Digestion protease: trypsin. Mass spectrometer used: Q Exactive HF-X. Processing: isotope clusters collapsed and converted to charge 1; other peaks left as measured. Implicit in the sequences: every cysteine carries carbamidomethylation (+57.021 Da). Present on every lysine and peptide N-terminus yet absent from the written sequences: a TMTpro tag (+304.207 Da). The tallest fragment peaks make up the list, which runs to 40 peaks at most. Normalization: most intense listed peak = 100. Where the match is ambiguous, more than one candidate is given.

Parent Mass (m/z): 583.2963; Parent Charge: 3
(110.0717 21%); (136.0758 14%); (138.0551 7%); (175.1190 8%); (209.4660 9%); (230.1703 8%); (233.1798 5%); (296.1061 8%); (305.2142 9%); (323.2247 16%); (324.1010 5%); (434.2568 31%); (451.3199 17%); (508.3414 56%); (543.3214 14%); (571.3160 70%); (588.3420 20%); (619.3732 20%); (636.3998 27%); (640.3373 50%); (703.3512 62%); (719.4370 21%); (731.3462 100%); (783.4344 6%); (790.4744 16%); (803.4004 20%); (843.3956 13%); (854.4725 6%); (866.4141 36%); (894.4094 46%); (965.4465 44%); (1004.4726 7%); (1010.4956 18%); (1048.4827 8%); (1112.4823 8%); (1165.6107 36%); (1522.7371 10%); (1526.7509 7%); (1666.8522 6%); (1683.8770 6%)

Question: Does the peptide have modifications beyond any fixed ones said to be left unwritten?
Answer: Yes, the following: oxidation on M6.

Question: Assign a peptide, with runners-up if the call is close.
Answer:
  EHCYAM(ox)QGK 99%

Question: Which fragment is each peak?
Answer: 110.0717 = imm. H, 136.0758 = imm. Y, 296.1061 = int(CY-CO), 305.2142 = cleaved tag, 324.1010 = int(CY), 434.2568 = b1, 451.3199 = y1, 508.3414 = y2, 543.3214 = a2, 571.3160 = b2, 619.3732 = y3-NH3, 636.3998 = y3, 703.3512 = a3, 719.4370 = y4-CH4SO, 731.3462 = b3, 783.4344 = y4, 790.4744 = y5-CH4SO, 854.4725 = y5, 866.4141 = a4, 894.4094 = b4, 965.4465 = b5, 1048.4827 = b6-CH4SO, 1112.4823 = b6

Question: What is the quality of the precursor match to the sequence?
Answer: -0.4 ppm, based on a calculated m/z of 583.2966.

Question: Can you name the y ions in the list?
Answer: y1, y2, y3, y4 and y5.

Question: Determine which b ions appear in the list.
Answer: b1, b2, b3, b4, b5 and b6.